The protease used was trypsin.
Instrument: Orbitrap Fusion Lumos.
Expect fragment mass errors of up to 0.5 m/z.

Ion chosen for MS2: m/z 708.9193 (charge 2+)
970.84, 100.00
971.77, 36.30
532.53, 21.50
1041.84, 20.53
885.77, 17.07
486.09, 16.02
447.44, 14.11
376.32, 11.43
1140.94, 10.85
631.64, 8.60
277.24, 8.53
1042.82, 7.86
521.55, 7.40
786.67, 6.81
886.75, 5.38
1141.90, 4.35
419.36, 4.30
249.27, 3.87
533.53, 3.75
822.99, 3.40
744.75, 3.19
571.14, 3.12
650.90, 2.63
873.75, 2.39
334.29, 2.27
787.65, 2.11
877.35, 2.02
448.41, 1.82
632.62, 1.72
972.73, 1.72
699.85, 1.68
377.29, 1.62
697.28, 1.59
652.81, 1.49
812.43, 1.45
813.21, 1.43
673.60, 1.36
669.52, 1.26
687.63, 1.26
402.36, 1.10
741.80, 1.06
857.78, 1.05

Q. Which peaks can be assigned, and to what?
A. {"249.27": "a2+", "277.24": "b2+", "376.32": "b3+", "377.29": "b3+ isotope", "419.36": "a4+", "447.44": "b4+", "448.41": "b4+ isotope", "486.09": "y8++", "521.55": "y9++", "532.53": "y4+", "533.53": "y4+ isotope", "571.14": "y10++", "631.64": "y5+", "632.62": "y5+ isotope", "673.60": "b6+", "744.75": "y6+", "786.67": "b7+", "787.65": "b7+ isotope", "873.75": "y7+", "885.77": "b8+", "886.75": "b8+ isotope", "970.84": "y8+", "971.77": "y8+ isotope", "1041.84": "y9+", "1042.82": "y9+ isotope", "1140.94": "y10+", "1141.90": "y10+ isotope"}

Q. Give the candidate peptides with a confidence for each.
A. LYVAPELVPLFR [secure, 99%]

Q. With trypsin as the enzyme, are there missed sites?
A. None.

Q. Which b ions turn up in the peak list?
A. b2, b3, b4, b6, b7 and b8.

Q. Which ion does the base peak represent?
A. You are looking at y8+ at m/z 970.84, which corresponds to the last 8 residues (PELVPLFR), charge 1+.